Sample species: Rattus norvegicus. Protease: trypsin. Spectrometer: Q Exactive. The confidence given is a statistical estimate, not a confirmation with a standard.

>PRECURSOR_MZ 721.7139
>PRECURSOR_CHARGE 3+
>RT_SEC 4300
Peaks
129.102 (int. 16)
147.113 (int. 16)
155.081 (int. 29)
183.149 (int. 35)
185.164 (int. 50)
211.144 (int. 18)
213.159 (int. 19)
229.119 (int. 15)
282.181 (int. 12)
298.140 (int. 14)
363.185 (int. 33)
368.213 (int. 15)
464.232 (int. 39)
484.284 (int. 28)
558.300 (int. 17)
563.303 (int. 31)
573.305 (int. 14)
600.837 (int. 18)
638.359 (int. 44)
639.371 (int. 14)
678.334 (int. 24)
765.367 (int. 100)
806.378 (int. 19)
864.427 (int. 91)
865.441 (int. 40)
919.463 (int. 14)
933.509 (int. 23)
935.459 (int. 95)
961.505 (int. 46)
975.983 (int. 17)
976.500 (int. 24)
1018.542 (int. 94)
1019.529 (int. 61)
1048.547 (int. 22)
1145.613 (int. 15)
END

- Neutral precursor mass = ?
  It is 2162.120 Da, since (m/z − 1.00728) × 3 gives that value.

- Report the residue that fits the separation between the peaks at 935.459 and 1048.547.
  It works out to 113.088, which fits leucine or isoleucine (L/I) (residue mass 113.084).

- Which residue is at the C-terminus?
  K, that is, lysine.

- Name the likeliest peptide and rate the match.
  VLDRPGPPEGPLAVSDVTSEK
P(correct): 99%
Competing matches: none close

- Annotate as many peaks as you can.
  147.113 y1+, 363.185 y3+, 464.232 y4+, 563.303 y5+, 678.334 y6+, 765.367 y7+, 864.427 y8+, 935.459 y9+, 1048.547 y10+, 1145.613 y11+, 573.305 y11++, 975.983 y19++, 213.159 b2+, 484.284 b4+, 638.359 b6+, 368.213 b7++, 961.505 b9+, 1018.542 b10+, 558.300 b11++, 129.102 y1-H2O+, 185.164 a2+, 933.509 a9+, 155.081 int(PG), 183.149 int(PL-CO), 211.144 int(PL), 229.119 int(LD), 282.181 int(PLA)

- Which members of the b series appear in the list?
  b2, b4, b6, b7, b9, b10 and b11.

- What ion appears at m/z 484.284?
  The ion b4+ accounts for m/z 484.284: the first 4 residues (VLDR), charge 1+.

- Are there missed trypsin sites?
  The peptide contains none.